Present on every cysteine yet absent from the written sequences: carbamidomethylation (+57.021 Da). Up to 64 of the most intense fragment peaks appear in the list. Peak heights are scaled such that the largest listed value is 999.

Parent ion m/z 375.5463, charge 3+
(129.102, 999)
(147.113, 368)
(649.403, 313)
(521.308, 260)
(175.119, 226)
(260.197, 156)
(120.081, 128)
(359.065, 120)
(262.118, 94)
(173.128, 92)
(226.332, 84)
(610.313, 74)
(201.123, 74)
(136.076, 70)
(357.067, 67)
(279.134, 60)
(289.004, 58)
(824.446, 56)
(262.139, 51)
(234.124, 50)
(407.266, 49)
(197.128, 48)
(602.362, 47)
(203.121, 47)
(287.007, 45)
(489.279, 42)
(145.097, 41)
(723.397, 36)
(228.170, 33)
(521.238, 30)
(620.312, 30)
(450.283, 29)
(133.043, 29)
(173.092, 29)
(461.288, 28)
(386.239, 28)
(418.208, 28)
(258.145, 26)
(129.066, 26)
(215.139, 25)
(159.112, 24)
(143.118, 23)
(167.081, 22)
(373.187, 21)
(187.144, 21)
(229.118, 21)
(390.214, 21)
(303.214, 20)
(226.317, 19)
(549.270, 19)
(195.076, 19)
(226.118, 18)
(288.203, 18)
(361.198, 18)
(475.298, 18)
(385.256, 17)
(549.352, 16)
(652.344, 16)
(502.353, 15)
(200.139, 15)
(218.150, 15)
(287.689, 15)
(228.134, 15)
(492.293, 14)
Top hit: KTATLCFKR
Assignment confidence: 90%
Runners-up: none
Modifications: only the fixed ones | Molecular formula: C49H85N15O13S | Monoisotopic mass: 1123.6172 Da | Precursor error: -0.1 ppm | Backbone bonds with an ion: 6 of 8 | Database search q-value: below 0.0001 | Order not fixed by the main ion series: K1-A3
Labelled peaks:
y1 175.119
y2 303.214
y3 450.283
y4 610.313
y5 723.397
y6 824.446
immonium F 120.081
immonium C(cam) 133.043

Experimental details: Organism of origin: Rattus norvegicus. Visual cortex homogenized in 8 M urea, reduced, alkylated, trypsin digested, C18 cleanup; nanoLC on PepMap Neo C18 with Orbitrap Exploris 480, positive mode, DDA (90 min gradient) and DIA (60 min, variable 8 m/z windows). Sample conditions: strain: Brown Norway; material: visual cortex; treatment: orchiectomy. The enzyme used for digestion was trypsin. Spectra from Orbitrap Exploris 480.